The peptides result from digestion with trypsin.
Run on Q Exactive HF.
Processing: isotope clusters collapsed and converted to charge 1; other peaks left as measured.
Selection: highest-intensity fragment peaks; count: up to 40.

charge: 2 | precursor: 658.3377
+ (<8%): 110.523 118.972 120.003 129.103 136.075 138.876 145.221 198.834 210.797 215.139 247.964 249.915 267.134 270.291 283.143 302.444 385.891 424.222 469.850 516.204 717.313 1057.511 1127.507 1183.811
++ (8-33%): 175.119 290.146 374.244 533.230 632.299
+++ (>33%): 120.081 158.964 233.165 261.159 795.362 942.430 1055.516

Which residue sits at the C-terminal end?
Arginine (R)

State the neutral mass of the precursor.
Take the m/z, subtract 1.00728, multiply what remains by 2, and you get 1314.661 Da.

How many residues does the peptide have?
A total of 10 residues.

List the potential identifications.
FILFYVNEDR
Confidence in the match: 99%

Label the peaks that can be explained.
175.119 (y1), 290.146 (y2), 533.230 (y4), 632.299 (y5), 795.362 (y6), 942.430 (y7), 1055.516 (y8), 261.159 (b2), 374.244 (b3), 516.204 (y4-NH3), 233.165 (a2), 424.222 (internal LFY), 120.081 (F immonium), 136.075 (Y immonium)

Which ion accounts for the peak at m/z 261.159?
That's b2 at m/z 261.159, in other words the first 2 residues (FI), charge 1+.

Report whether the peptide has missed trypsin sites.
Missed cleavages: none.